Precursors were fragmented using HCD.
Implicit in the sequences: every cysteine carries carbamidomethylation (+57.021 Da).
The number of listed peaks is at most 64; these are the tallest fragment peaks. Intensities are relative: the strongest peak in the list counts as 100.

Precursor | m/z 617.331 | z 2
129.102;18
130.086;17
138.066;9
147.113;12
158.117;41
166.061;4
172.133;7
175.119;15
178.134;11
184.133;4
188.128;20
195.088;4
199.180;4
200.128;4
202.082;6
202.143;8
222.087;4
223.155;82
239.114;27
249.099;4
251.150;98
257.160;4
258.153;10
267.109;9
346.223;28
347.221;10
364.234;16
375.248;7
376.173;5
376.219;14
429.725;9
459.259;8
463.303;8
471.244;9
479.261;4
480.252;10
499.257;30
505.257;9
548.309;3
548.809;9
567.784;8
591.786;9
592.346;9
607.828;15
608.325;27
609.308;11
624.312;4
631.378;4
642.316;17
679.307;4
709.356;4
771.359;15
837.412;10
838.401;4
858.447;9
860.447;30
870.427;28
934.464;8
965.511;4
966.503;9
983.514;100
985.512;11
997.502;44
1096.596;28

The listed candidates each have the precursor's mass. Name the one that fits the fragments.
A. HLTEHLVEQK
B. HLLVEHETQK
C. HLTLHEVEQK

Best fit: B
How many b and y ions does each candidate match? 6 for A, 16 for B and 6 for C.

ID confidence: near certain
Fragment ions: y1 147.113, y3 376.219, y4 505.257, y5 642.316, y6 771.359, y7 870.427, y8 983.514, y9 1096.596, y9++ 548.809, b2 251.150, b3 364.234, b4 463.303, b5 592.346, b7 858.447, b7++ 429.725, b8++ 480.252, y1-H2O 129.102, y1-NH3 130.086, y2-H2O 257.160, y5-H2O 624.312, y8-H2O 965.511, y8-NH3 966.503, b3-H2O 346.223, b8-H2O++ 471.244, a2 223.155, precursor-H2O++ 608.325, internal EH-H2O 249.099, internal EH 267.109, internal LVEH 479.261
Likely co-fragmented peptide: THHNDTELIR/2 at m/z 618.31, with y1 175.119, b2 239.114, b3 376.173, y5 631.378, y7 860.447, y8 997.502